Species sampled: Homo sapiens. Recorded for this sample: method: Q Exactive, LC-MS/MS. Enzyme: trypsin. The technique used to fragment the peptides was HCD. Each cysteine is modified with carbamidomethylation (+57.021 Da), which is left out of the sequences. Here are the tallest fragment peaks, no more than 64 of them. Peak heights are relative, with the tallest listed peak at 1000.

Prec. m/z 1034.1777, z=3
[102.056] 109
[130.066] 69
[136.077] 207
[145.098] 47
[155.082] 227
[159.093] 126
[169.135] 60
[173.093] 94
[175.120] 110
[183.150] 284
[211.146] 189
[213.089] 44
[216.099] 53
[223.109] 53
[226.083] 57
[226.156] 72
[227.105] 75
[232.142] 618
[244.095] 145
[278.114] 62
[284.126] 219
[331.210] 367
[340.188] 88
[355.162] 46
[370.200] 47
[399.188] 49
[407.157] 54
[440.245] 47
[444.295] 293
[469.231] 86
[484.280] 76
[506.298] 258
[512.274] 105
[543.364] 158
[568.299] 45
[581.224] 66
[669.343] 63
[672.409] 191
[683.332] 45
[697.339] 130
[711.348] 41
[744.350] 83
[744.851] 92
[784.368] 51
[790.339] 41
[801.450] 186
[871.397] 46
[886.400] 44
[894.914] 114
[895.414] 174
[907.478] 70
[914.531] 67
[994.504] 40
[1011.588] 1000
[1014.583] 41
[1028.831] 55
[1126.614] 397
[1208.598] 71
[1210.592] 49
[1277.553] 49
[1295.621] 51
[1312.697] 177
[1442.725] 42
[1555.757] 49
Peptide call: ATEPLPKDCPVSSYNEWDPLEEVIVGR
Probability correct: 0.99
Alternative assignments: n/a
Theoretical neutral mass: 3099.4859 Da
Mass error: +8.2 ppm
Matched intensity: 85%
Bonds covered: 15 of 26
Protein match: Glycine amidinotransferase, mitochondrial (GATM, P50440)
Neutral mass: 3099.511 Da
Peak assignments: 102.056 (imm E), 136.077 (imm Y), 145.098 (a2), 155.082 (b2-H2O), 159.093 (imm W), 173.093 (b2), 175.120 (y1), 183.150 (internal-PL-CO), 211.146 (internal-PL), 213.089 (internal-DP), 216.099 (internal-NE-CO), 226.083 (internal-NE-H2O), 226.156 (internal-PK), 227.105 (internal-EP), 232.142 (y2), 244.095 (internal-NE), 278.114 (internal-YN), 284.126 (b3-H2O), 331.210 (y3), 340.188 (internal-EPL), 399.188 (b4), 407.157 (internal-YNE), 444.295 (y4), 469.231 (internal-PLEE), 484.280 (a5), 506.298 (y9(2+)), 512.274 (b5), 543.364 (y5), 568.299 (internal-PLEEV), 672.409 (y6), 697.339 (internal-PKDCPV), 711.348 (internal-PLPKDC), 801.450 (y7), 886.400 (b16-NH3(2+)), 894.914 (b16(2+)), 895.414 (b16(2+) M+1), 914.531 (y8), 1011.588 (y9), 1126.614 (y10), 1208.598 (b11), 1312.697 (y11)